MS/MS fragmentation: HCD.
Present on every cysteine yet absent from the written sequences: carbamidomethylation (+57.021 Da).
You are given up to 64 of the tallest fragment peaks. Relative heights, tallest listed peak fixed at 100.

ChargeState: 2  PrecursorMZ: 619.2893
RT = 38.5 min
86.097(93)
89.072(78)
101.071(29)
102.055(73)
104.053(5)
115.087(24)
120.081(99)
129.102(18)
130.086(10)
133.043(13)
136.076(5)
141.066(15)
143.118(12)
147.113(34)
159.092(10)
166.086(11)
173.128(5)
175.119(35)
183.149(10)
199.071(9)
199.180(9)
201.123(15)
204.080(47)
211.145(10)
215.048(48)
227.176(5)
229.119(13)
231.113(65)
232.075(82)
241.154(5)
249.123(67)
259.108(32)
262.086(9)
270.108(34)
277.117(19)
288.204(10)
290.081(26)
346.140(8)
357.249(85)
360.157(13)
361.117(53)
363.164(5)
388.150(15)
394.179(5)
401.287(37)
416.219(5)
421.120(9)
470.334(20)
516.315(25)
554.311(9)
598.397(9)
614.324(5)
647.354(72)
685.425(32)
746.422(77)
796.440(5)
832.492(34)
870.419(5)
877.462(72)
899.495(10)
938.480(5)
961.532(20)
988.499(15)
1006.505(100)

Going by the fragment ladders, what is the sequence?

Precursor m/z = 619.2893, charge = 2+, neutral mass = 1236.564 Da.

y-ion ladder, read starting at the C-terminus, from H2O plus a proton (19.018):
y1 175.119: +156.101 = R
y2 288.204: +113.085 = L/I
y3 401.287: +113.083 = L/I
y4 516.315: +115.028 = D
y5 647.354: +131.039 = M
y6 746.422: +99.068 = V
y7 877.462: +131.040 = M
y8 1006.505: +129.043 = E
From: last y ion; to: whole peptide (MH+); difference: 231.07 = possibly A + C(+57.02) (order not shown)

b ladder as read from the N-terminus, with a proton (1.007) as the base:
b2 232.075: +231.068 = possibly A + C(+57.02) (order not shown)
b3 361.117: +129.042 = E

Putting the steps together: [231.068]EMVMDLLR. This is not a full sequence. Each L may be isoleucine.

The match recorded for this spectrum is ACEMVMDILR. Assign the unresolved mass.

AC(cam) weighs 231.068, for the gap of 231.068.
The whole peptide comes to 1236.566 Da, against 1236.564 measured.

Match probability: 99%
Annotated peaks: 86.097 is imm L/I | 102.055 is imm E | 104.053 is imm M | 133.043 is imm C(cam) | 175.119 is y1 | 204.080 is a2 | 232.075 is b2 | 288.204 is y2 | 360.157 is int EMV | 361.117 is b3 | 401.287 is y3 | 421.120 is int CEM | 516.315 is y4 | 647.354 is y5 | 746.422 is y6 | 877.462 is y7 | 988.499 is y8-H2O | 1006.505 is y8